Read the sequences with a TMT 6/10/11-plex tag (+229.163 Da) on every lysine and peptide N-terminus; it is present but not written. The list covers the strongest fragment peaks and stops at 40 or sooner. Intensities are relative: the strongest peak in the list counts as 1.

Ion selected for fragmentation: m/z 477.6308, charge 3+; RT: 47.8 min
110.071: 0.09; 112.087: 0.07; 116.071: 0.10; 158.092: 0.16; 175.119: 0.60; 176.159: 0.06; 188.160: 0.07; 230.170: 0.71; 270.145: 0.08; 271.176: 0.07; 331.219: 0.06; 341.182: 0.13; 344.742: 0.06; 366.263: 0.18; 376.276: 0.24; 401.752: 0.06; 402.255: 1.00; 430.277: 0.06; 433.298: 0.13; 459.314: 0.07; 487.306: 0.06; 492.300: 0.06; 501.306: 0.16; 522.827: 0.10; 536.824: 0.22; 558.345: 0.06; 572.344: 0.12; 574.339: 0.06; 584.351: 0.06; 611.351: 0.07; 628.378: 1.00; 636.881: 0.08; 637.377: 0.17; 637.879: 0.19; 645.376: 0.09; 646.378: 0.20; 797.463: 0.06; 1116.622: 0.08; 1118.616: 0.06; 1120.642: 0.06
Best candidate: TKDPTAALR
ID confidence: 99%
Modified residues: only the fixed ones
Formula: C57[13C]8H113N15[15N]2O18
Theoretical neutral mass: 1429.8659 Da
Mass error: +3.3 ppm
Matched intensity: 67%
Bond coverage: 7 of 8
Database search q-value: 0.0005
Protein: Pseudouridylate synthase 7 homolog (PUS7, Q96PZ0)
Location: 428-436
Taxon: Homo sapiens
Ion assignments:
m/z 402.255: b3++
m/z 628.378: y6+
m/z 230.170: whole tag
m/z 175.119: y1+
m/z 536.824: b6++
m/z 501.306: b5++
m/z 158.092: y1-NH3+
m/z 341.182: PTAA internal
m/z 572.344: b7++
m/z 270.145: PTA internal
m/z 112.087: imm. R-NH3
m/z 271.176: y2-NH3+
m/z 611.351: y6-NH3+
m/z 492.300: b5-H2O++
m/z 331.219: b1+
m/z 430.277: y4+
m/z 344.742: b2++

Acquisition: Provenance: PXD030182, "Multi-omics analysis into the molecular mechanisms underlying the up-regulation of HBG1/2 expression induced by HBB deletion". Sample from Homo sapiens. Sample conditions: strain: HUDEP2; material: cells; mixed conditions: wild type and HBB knockout. The protein sample was treated with trypsin for digestion. The fragmentation method was HCD, and the measurements were made on LTQ Orbitrap.